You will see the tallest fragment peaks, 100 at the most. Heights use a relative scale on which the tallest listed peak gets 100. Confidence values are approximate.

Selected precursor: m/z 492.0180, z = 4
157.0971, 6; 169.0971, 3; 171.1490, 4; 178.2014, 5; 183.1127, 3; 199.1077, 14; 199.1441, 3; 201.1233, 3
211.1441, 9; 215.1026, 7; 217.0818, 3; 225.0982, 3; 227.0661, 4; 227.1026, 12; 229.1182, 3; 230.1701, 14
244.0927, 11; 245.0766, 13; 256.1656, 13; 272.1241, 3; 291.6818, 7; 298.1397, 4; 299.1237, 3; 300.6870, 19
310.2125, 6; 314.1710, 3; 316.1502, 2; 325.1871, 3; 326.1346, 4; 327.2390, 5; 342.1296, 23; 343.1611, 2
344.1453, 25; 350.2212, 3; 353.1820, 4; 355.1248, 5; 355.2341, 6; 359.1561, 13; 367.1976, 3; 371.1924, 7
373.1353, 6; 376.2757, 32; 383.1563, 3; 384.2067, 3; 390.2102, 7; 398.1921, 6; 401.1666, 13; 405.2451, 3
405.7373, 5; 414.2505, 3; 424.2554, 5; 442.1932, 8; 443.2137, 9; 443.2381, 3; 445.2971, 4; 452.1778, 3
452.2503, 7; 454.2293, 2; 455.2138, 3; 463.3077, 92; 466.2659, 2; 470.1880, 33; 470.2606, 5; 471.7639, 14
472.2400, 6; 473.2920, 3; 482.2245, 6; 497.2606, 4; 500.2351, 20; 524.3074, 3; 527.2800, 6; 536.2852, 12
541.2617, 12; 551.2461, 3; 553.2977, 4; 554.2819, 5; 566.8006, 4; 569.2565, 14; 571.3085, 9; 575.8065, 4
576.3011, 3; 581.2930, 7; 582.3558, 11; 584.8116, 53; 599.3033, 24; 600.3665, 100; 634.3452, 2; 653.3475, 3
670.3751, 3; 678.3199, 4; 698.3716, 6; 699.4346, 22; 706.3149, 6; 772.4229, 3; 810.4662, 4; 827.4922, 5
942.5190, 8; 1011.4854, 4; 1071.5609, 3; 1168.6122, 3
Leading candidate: VGVVDEVVPEDQVHSK[TMT6plex], probability 99%
PTMs: a TMT 6/10/11-plex tag on K16
Chemical formula: C83[13C]4H142N21[15N]O29
Precursor mass error: +0.6 ppm
Matched intensity: 79%
Bond coverage: 14 of 15
From protein: Enoyl-CoA delta isomerase 1, mitochondrial (Eci1, P42125)
Location: 207-222
Taxon: Mus musculus
Observed mass: 1964.043 Da
Interpreted peaks:
157.10,b2
171.15,int VV-CO
199.11,int PE-CO
199.14,int VV
201.12,int EV-CO
215.10,int VD
217.08,int DE-CO
225.10,int HS
227.07,int DE-H2O
227.10,int PE
229.12,int EV
230.17,intact tag
244.09,int DQ
245.08,int DE
256.17,b3
291.68,y3-H2O^2
300.69,y3^2
314.17,int VVD
326.13,int VDE-H2O
327.24,a4
342.13,int PED
343.16,int DQV
344.15,int VDE
350.22,y4^2
355.12,int EDQ-H2O
355.23,b4
371.19,int GVVD
373.14,int EDQ
376.28,y1
390.21,y8^3
405.25,y5-H2O^2
405.74,y5-NH3^2
414.25,y5^2
443.21,int VVDE
445.30,y2-H2O
452.25,b5-H2O
463.31,y2
470.19,int PEDQ
470.26,b5
471.76,y6^2
527.28,y7-H2O^2
536.29,y7^2
569.26,int PEDQV
571.31,a6
575.81,y8-H2O^2
576.30,y8-NH3^2
581.29,b6-H2O
582.36,y3-H2O
584.81,y8^2
599.30,b6
600.37,y3
634.35,y9^2
670.38,a7
698.37,b7
699.43,y4
706.31,int PEDQVH
810.47,y5-NH3
827.49,y5
942.52,y6
1071.56,y7
1168.61,y8

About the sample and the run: The biological source of the sample is Mus musculus. Conditions of this sample: run type: fraction series; material: liver; genotype: Hlcs floxed; time: 24 h fasted; tmt mix: eGFP-injected control and iCre-injected Hlcs liver knockout; fraction: 4. The peptides result from digestion with trypsin. Instrument = Orbitrap Fusion Lumos; fragmentation = HCD.